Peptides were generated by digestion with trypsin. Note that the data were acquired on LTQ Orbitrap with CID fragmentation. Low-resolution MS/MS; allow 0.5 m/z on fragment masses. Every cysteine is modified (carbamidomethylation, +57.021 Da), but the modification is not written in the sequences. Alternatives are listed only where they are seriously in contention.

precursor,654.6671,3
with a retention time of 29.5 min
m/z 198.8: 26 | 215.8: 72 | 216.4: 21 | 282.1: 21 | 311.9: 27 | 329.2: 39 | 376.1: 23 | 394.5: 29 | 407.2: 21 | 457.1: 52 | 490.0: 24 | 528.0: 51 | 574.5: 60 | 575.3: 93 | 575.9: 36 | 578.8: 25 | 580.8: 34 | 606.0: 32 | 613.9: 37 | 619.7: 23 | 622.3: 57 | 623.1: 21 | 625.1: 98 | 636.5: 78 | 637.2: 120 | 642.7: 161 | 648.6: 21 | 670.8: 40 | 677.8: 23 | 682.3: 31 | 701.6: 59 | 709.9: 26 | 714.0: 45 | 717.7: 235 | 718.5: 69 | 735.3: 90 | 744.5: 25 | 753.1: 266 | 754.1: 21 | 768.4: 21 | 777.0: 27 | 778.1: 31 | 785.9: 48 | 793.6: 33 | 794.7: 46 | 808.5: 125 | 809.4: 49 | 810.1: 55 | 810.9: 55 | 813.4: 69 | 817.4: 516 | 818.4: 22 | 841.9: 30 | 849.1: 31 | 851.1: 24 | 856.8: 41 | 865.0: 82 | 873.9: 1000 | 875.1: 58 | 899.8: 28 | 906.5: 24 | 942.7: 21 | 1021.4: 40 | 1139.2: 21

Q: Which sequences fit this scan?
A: SQIQAWVKDGNLM(+15.99)VNDK - 99%

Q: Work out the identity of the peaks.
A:
873.9,y15 2+
817.4,y14 2+
753.1,y13 2+
717.7,y12 2+
808.5,y14-H2O 2+
625.1,y11 2+
575.3,y10 2+
735.3,y6
865.0,y15-H2O 2+
813.4,b7
622.3,y5
1021.4,y9
670.8,b12 2+
329.2,b3
906.5,y8
376.1,y3

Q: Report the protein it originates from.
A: Pseudouridine synthase (C8U37_10890, A0A2T5IL43), residues 30 to 46.

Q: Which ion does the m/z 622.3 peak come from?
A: m/z 622.3 is y5: the last 5 residues (MVNDK), charge 1+.

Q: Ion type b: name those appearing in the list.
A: b3, b7 and b12.